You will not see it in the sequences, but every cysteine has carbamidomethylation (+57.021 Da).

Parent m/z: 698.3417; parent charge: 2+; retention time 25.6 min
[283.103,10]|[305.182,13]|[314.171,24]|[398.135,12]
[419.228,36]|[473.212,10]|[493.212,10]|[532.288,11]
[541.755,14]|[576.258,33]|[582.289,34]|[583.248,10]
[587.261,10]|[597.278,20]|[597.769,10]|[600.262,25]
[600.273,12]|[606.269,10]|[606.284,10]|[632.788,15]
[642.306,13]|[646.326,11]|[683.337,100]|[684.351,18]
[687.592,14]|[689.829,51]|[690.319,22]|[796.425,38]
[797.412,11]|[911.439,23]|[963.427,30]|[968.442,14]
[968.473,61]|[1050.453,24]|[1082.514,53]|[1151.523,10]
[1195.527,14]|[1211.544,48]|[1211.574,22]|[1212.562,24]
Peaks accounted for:
y3 +GTK: 305.182
y4 +N: 419.228
y5 +Y: 582.289
y6 +T: 683.337
y7 +I: 796.425
y8 +D: 911.439
y9 +G: 968.473
y10 +N: 1082.514
y10^2+: 541.755
y11 +E: 1211.544
y11^2+: 606.284
b3 +IAE: 314.171
b6 +NGD: 600.262
y11-18^2+: 597.278
y11-17^2+: 597.769
y12-18^2+: 632.788
parent-17^2+: 689.829
Putative peptide: IAENGDITYNGTK
Match confidence: 99%
Mods: none
Calculated mass: 1394.6678 Da
Mass error: +0.8 ppm
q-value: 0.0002
Source protein: Crotonobetainyl-CoA reductase (NEF87_001191, A0ABY6HN16)
Protein positions: 179-191
Measured neutral mass: 1394.669 Da
Order not fixed by the main ion series: I1-A2, G11-K13

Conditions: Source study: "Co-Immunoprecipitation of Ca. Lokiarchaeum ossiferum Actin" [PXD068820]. The material is from Candidatus Lokiarchaeum ossiferum. The sample: material: formaldehyde-crosslinked cell lysate; treatment: anti-Lokiactin antibody pull-down; extract: immunoprecipitation, on-bead digest. Enzymatic digestion was performed using trypsin. For these measurements the instrument was timsTOF HT.